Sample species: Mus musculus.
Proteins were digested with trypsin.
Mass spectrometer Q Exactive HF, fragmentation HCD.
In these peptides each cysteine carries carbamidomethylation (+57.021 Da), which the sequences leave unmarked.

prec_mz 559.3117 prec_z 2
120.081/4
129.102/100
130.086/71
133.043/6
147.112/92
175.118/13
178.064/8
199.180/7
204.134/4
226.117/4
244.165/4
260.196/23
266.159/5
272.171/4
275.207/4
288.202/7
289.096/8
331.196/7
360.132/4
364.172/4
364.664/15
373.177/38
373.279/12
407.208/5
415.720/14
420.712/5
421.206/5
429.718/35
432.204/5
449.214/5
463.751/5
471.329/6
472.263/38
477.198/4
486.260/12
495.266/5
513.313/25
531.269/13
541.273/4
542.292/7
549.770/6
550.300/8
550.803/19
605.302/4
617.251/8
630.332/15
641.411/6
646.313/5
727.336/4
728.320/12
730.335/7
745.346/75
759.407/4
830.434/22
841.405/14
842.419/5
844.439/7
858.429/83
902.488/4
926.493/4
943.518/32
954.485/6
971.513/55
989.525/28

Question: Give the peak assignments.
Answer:
147.112	y(1)
260.196	y(2)
373.279	y(3)
902.488	y(7)
989.525	y(8)
495.266	y(8)++
745.346	b(6)
373.177	b(6)++
858.429	b(7)
429.718	b(7)++
971.513	b(8)
486.260	b(8)++
129.102	y(1)-H2O
130.086	y(1)-NH3
727.336	b(6)-H2O
728.320	b(6)-NH3
364.172	b(6)-H2O++
364.664	b(6)-NH3++
841.405	b(7)-NH3
420.712	b(7)-H2O++
421.206	b(7)-NH3++
954.485	b(8)-NH3
830.434	a(7)
943.518	a(8)
550.803	prec-NH3++

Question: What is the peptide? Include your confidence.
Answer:
1. KSEREDLIK [99%]

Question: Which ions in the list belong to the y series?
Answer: y1, y2, y3, y7 and y8.